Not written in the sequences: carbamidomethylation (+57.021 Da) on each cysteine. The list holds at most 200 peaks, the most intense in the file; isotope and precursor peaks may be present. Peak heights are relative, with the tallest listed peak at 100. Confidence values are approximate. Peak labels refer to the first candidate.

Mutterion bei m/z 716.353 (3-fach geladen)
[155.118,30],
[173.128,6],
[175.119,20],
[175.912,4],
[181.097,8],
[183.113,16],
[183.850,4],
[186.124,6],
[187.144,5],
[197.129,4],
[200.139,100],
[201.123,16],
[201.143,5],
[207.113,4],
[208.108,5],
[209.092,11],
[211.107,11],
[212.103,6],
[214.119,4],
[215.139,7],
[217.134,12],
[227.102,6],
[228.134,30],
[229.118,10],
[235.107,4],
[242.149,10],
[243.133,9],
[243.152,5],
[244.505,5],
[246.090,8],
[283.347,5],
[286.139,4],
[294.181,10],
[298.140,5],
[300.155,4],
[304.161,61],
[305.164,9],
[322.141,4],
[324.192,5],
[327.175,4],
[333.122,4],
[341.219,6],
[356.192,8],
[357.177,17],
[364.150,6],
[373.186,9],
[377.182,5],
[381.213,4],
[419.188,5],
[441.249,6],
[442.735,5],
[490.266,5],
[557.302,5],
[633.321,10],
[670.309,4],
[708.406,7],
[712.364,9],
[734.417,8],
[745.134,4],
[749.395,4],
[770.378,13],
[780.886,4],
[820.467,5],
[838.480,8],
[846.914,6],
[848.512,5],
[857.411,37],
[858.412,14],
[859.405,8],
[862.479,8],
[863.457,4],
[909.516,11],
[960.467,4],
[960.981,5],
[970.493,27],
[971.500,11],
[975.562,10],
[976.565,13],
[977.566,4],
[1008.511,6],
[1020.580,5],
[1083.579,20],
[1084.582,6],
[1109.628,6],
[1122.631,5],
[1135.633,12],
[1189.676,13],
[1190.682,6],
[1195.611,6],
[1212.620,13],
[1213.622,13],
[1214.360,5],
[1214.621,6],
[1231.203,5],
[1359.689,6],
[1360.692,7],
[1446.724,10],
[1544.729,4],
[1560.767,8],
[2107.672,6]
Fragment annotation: 175.119 y1 +R, 304.161 y2 +E, 419.188 y3 +D, 633.321 y5 +TI, 770.378 y6 +H, 857.411 y7 +S, 970.493 y8 +L, 1083.579 y9 +L, 1212.620 y10 +E, 1359.689 y11 +F, 1446.724 y12 +S, 1560.767 y13 +N, 780.886 y13++, 960.467 y16++ +EVM, 228.134 b2 +NI, 357.177 b3 +E, 377.182 y6-NH3++, 211.107 b2-NH3, 200.139 a2, 173.128 int. LS-CO, 183.113 int. LS-H2O, 187.144 int. TI-CO, 197.129 int. TI-H2O, 201.123 int. LS, 207.113 int. SF-CO, 215.139 int. TI, 229.118 int. EV, 235.107 int. SF, 243.133 int. IE, 246.090 int. MN, 333.122 int. MNS, 364.150 int. SFE, 201.143 a2 isotope, 305.164 y2 isotope, 858.412 y7 isotope, 971.500 y8 isotope, 1084.582 y9 isotope, 1213.622 y10 isotope, 1214.621 y10 2nd isotope, 1360.692 y11 isotope
Proposed peptides:
1. NIEVMNSFELLSHTIDER - 99%
Molecular formula: C92H147N25O32S
Calculated mass: 2146.0365 Da
Bonds covered: 14 of 17
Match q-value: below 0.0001
From protein: COP9 signalosome complex subunit 6 (cops6, A0A8P4GGQ8)
Neutral mass: 2146.037 Da
Order taken from the database: N1-I2, V4-M5, T14-I15

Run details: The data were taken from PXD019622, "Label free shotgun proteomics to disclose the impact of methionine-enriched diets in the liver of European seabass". This one is from Dicentrarchus labrax. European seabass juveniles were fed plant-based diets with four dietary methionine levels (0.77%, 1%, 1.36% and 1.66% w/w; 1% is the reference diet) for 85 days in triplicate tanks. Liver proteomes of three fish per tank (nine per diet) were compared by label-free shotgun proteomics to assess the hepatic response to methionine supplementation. Sample details: material: liver; time: 85 days of feeding. Cleaved with trypsin. Spectra were acquired on Q Exactive.